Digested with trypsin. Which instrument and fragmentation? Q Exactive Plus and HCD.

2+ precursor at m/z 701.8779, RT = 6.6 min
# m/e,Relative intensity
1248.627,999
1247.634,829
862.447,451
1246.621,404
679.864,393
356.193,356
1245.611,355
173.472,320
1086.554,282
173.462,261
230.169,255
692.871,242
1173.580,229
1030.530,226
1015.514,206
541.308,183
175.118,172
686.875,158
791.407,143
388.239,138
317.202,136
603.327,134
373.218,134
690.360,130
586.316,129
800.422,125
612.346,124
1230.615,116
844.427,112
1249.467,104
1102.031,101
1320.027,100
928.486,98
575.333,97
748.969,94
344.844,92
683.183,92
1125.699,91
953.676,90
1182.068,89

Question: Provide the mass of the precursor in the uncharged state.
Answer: Neutral mass = 2 × (m/z − 1.00728) = 1401.741 Da.

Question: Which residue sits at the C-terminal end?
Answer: R, arginine.

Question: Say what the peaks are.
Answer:
y1 +R: 175.118
y3 +PT: 373.218
y5 +PA: 541.308
y6 +A: 612.346
y8 +ST: 800.422
y9 +Q: 928.486
y10 +S: 1015.514
y11 +A: 1086.554
b1 +[TMT6plex]-S: 317.202
b2 +A: 388.239
b4 +SQ: 603.327
b5 +S: 690.360
b6 +T: 791.407
b7 +A: 862.447
b9 +PA: 1030.530
y3-NH3: 356.193
b7-H2O: 844.427
a4: 575.333
p-H2O^2: 692.871
whole tag: 230.169

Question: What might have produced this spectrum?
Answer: [TMT6plex]-SASQSTAPAPTR
Confidence in the match: firm

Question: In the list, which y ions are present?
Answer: y1, y3, y5, y6, y8, y9, y10 and y11.

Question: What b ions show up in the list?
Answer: b1, b2, b4, b5, b6, b7 and b9.